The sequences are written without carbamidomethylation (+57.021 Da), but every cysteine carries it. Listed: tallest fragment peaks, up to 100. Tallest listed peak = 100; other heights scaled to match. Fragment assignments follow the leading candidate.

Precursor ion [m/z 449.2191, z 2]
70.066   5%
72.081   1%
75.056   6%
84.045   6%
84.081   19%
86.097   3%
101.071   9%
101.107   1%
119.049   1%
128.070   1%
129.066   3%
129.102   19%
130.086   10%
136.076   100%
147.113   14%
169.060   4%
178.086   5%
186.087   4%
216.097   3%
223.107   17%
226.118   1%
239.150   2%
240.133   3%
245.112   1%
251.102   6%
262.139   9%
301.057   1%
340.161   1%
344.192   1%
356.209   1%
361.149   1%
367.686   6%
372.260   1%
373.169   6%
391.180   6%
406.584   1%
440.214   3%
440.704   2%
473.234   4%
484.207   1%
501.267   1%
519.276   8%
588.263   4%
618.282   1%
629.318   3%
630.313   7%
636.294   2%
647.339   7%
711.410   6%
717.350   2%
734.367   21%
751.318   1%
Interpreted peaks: 84.045 is imm(E-18), 84.081 is imm(K-17), 101.071 is imm(Q), 101.107 is imm(K), 129.102 is y1-18, 130.086 is y1-17, 136.076 is imm(Y), 147.113 is y1, 216.097 is int. SQ, 223.107 is a2, 245.112 is y2-17, 251.102 is b2, 262.139 is y2, 344.192 is int. SQK, 361.149 is b3-18, 367.686 is y6^2+, 373.169 is y3-18, 391.180 is y3, 440.214 is prec-18^2+, 440.704 is prec-17^2+, 473.234 is int. SQKE, 501.267 is y4-18, 519.276 is y4, 618.282 is b5-18, 629.318 is y5-18, 630.313 is y5-17, 636.294 is b5, 647.339 is y5, 734.367 is y6, 751.318 is b6
Rank 1: YSQKEDK - firm, 99%
Modified residues: none
Elemental formula: C38H60N10O15
Mass error: -0.3 ppm
Share of listed intensity explained: 83%
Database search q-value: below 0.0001
Residues whose order the peaks leave open: none

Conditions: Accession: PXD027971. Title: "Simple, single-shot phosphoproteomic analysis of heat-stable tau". Organisms in this study: Macaca mulatta and Rattus norvegicus. Peptides were produced with trypsin as the protease. The data come from Q Exactive.